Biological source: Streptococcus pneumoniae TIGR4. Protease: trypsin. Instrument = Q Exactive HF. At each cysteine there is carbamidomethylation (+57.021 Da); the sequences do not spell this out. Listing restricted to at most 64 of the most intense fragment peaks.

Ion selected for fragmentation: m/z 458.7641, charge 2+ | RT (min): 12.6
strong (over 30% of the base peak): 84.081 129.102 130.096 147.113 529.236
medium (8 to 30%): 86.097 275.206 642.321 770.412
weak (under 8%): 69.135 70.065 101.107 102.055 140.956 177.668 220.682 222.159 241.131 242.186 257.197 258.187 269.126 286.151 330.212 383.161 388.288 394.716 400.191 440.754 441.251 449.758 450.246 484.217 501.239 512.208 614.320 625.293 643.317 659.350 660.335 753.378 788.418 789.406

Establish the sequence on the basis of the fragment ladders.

Precursor m/z 458.7641, charge 2+, neutral mass 915.514 Da.

Start at 19.018 (water plus a proton) and follow the y series from the C-terminus:
y1 147.113: +128.095 = K
y2 275.206: +128.093 = K
y3 388.288: +113.082 = L/I
How far from the last y ion to MH+? 528.23 = a stretch of undetermined residues

Starting from a proton (1.007), the b series reads from the N-terminus:
b2 286.151: +285.144 = a gap consistent with E + R, or V + W
b3 400.191: +114.040 = N
b4 529.236: +129.045 = E
b5 642.321: +113.085 = L/I
b6 770.412: +128.091 = K
Step from the last b ion to MH+ less water: 128.10 = K

That gives {285.144}NELKK; these steps do not settle the rest. Any L could be I.

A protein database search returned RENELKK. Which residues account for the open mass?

285.144 Da is RE, whose residues add up to 285.144.
Calculated mass 915.514 Da; observed 915.514 Da.

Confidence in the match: confident
What each peak is: 129.10 y1-H2O; 84.08 Imm-K-NH3; 529.24 b4; 147.11 y1; 642.32 b5; 770.41 b6; 86.10 Imm-L/I; 275.21 y2; 501.24 a4; 614.32 a5; 400.19 b3; 101.11 Imm-K; 512.21 b4-NH3; 257.20 y2-H2O; 450.25 precursor-NH3(2+); 388.29 y3; 449.76 precursor-H2O(2+); 383.16 b3-NH3; 625.29 b5-NH3; 753.38 b6-NH3; 269.13 b2-NH3; 102.06 Imm-E; 286.15 b2